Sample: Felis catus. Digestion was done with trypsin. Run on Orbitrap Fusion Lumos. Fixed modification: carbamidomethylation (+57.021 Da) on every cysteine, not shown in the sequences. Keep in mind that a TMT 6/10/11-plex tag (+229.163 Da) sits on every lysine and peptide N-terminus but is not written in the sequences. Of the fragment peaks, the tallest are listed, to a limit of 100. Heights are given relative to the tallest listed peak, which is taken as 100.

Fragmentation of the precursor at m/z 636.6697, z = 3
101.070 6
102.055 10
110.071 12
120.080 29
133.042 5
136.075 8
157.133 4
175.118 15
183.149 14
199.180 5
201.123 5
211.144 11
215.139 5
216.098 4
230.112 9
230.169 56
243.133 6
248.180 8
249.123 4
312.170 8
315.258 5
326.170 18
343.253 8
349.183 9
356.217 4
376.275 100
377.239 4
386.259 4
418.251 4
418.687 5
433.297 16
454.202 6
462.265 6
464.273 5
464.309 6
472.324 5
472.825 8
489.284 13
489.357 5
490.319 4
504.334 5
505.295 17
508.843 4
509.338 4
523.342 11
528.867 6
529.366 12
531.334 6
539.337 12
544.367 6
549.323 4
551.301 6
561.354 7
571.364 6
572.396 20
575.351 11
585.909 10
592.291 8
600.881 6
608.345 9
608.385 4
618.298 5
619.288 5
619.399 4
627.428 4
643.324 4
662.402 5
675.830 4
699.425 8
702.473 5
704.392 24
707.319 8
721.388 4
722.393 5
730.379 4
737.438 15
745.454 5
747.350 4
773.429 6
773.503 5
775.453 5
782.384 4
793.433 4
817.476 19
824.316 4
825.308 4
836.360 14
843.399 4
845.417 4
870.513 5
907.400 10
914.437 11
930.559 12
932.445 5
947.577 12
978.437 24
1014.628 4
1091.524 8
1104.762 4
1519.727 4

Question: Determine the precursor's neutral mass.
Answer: 1906.987 Da, from (m/z − 1.00728) × 3.

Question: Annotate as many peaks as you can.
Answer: 175.118 y1+, 349.183 y3+, 462.265 y4+, 575.351 y5+, 704.392 y6+, 817.476 y7+, 930.559 y8+, 592.291 b4+, 707.319 b5+, 836.360 b6+, 907.400 b7+, 978.437 b8+, 1091.524 b9+, 643.324 b5-CH4SO+, 843.399 b7-CH4SO+, 914.437 b8-CH4SO+, 102.055 imm(E), 230.169 intact tag

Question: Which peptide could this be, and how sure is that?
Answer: {"GM(+15.99)GTDEAAIIEILSSR": "high"}

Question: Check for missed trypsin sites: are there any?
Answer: None present.